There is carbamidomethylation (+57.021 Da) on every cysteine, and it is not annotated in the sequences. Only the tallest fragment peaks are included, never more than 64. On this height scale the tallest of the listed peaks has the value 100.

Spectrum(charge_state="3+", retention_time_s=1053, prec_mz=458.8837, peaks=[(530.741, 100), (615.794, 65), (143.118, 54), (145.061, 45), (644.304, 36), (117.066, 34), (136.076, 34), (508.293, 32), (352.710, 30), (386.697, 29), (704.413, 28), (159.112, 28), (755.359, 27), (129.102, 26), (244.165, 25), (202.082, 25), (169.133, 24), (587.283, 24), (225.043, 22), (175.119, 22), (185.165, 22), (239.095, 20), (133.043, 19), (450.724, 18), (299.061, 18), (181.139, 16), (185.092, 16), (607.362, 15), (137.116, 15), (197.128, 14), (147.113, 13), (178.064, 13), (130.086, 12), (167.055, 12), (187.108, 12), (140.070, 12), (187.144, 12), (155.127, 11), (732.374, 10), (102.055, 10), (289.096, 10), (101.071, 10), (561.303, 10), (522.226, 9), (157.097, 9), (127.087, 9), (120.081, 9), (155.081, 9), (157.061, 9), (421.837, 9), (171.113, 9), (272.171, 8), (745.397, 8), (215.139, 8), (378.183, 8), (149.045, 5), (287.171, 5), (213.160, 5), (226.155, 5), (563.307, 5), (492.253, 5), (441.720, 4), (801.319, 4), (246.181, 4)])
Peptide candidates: {"SGGLCQPCRSPR": "99%"}
Chemical formula: C53H91N21O18S2; Precursor mass error: +0.0 ppm; Protein: Properdin (CFP, P27918); Order not shown by the fragments: P7-S10
Identified fragments:
* 175.119 = y1
* 272.171 = y2
* 386.697 = y6^2
* 450.724 = y7^2
* 530.741 = y8^2
* 587.283 = y9^2
* 615.794 = y10^2
* 644.304 = y11^2
* 145.061 = b2
* 202.082 = b3
* 755.359 = y6-NH3
* 378.183 = y6-NH3^2
* 441.720 = y7-H2O^2
* 522.226 = y8-NH3^2
* 117.066 = a2
* 101.071 = imm(Q)
* 133.043 = imm(C(cam))

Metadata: The sample comes from Homo sapiens. Sample conditions: strain: MDA-MB-231; material: conditioned medium (secretome); method: SILAC, Q Exactive. Protease: trypsin. Fragmentation = HCD.